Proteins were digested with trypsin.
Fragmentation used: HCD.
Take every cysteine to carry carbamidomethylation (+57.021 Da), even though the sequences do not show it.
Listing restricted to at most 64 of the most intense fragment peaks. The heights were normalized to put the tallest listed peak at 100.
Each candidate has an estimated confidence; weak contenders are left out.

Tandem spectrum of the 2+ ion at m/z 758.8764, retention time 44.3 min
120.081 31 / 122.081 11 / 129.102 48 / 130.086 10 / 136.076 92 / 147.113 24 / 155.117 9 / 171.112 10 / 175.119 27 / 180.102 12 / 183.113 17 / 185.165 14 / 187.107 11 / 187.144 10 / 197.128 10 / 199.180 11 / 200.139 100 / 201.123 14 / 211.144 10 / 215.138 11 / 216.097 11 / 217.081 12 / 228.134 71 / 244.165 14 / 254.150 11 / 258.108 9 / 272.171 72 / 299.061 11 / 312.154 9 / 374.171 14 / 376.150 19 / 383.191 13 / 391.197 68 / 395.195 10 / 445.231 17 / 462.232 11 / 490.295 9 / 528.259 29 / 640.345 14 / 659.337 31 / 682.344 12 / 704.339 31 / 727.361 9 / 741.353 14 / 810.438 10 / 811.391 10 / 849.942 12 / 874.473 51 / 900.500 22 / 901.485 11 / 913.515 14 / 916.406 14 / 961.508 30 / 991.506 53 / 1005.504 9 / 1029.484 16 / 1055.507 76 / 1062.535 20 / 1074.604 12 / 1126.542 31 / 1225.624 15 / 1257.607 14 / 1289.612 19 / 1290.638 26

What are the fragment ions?
147.113 -> y(1)+, 395.195 -> y(3)+, 682.344 -> y(6)+, 811.391 -> y(7)+, 1055.507 -> y(9)+, 528.259 -> y(9)++, 1126.542 -> y(10)+, 1289.612 -> y(11)+, 228.134 -> b(2)+, 391.197 -> b(3)+, 462.232 -> b(4)+, 129.102 -> y(1)-H2O+, 130.086 -> y(1)-NH3+, 991.506 -> y(9)-CH4SO+, 374.171 -> b(3)-NH3+, 200.139 -> a(2)+, 183.113 -> int. TV-H2O, 201.123 -> int. TV, 217.081 -> int. ES, 120.081 -> F immonium, 136.076 -> Y immonium

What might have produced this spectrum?
NLYAPFESTVTM[Oxidation]K
Confidence in the match: fairly confident

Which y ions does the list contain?
y1, y3, y6, y7, y9, y10 and y11.

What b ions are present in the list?
b2, b3 and b4.

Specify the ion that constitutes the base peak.
It is a(2)+ at m/z 200.139: the first 2 residues (NL), charge 1+, minus CO.

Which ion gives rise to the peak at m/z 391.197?
The ion b(3)+ accounts for m/z 391.197: the first 3 residues (NLY), charge 1+.